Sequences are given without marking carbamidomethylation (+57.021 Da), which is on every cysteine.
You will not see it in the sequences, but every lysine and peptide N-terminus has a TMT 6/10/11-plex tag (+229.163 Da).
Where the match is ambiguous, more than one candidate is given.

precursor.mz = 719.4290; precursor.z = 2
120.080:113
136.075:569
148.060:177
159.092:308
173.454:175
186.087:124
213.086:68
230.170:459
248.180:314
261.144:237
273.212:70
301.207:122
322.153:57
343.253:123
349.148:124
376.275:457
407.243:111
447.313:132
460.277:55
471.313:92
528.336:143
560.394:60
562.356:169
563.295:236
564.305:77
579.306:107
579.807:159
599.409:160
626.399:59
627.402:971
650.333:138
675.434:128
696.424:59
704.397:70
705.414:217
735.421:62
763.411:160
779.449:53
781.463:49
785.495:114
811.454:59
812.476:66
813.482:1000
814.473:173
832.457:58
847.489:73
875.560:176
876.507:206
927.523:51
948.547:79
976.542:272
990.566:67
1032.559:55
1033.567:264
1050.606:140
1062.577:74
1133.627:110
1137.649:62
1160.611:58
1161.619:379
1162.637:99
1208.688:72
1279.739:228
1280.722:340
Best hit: AFDSLLWK
Confidence: confident, 99%
Mods: only the fixed ones; Theoretical neutral mass: 1436.8433 Da; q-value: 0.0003; Neutral mass: 1436.843 Da; Order not fixed by the main ion series: none
Peak identities:
120.080:113 [F immonium]
136.075:569 [unassigned]
148.060:177 [unassigned]
159.092:308 [W immonium]
173.454:175 [unassigned]
186.087:124 [unassigned]
213.086:68 [unassigned]
230.170:459 [tag ion]
248.180:314 [unassigned]
261.144:237 [unassigned]
273.212:70 [a1+]
301.207:122 [b1+]
322.153:57 [unassigned]
343.253:123 [unassigned]
349.148:124 [unassigned]
376.275:457 [y1+]
407.243:111 [unassigned]
447.313:132 [unassigned]
460.277:55 [unassigned]
471.313:92 [unassigned]
528.336:143 [unassigned]
560.394:60 [unassigned]
562.356:169 [y2+]
563.295:236 [b3+]
564.305:77 [unassigned]
579.306:107 [unassigned]
579.807:159 [unassigned]
599.409:160 [unassigned]
626.399:59 [unassigned]
627.402:971 [unassigned]
650.333:138 [b4+]
675.434:128 [y3+]
696.424:59 [unassigned]
704.397:70 [unassigned]
705.414:217 [unassigned]
735.421:62 [a5+]
763.411:160 [b5+]
779.449:53 [unassigned]
781.463:49 [unassigned]
785.495:114 [unassigned]
811.454:59 [unassigned]
812.476:66 [unassigned]
813.482:1000 [unassigned]
814.473:173 [unassigned]
832.457:58 [unassigned]
847.489:73 [unassigned]
875.560:176 [y5+]
876.507:206 [b6+]
927.523:51 [unassigned]
948.547:79 [unassigned]
976.542:272 [unassigned]
990.566:67 [y6+]
1032.559:55 [unassigned]
1033.567:264 [unassigned]
1050.606:140 [unassigned]
1062.577:74 [b7+]
1133.627:110 [unassigned]
1137.649:62 [y7+]
1160.611:58 [unassigned]
1161.619:379 [unassigned]
1162.637:99 [unassigned]
1208.688:72 [unassigned]
1279.739:228 [unassigned]
1280.722:340 [unassigned]

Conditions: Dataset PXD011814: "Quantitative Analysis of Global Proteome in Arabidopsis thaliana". The sample was prepared from Arabidopsis thaliana. Quantitative proteomics of Arabidopsis thaliana seedlings comparing the gr1 mutant with wild type. Samples were TMT 6-plex labelled, pooled and fractionated by high pH reverse-phase HPLC, so each run is one fraction of the mixed sample. Sample details: material: seedling. Peptides were generated by digestion with trypsin. Tandem mass spectra were obtained on Q Exactive by means of HCD fragmentation.